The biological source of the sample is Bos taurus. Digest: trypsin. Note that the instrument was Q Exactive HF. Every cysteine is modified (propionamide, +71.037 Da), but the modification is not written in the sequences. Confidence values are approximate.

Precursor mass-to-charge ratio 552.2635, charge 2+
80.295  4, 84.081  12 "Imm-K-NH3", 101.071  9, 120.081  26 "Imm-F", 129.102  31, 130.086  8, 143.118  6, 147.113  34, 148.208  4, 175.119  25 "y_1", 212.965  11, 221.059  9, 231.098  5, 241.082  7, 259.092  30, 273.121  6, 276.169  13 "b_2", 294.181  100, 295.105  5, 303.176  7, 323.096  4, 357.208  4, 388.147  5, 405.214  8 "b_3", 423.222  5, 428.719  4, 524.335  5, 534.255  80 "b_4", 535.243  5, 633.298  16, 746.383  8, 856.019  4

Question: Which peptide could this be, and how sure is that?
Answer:
1. KFEEFM(+15.99)TR (0.95)

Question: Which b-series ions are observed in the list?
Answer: b2, b3 and b4.

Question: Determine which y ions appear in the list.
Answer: y1.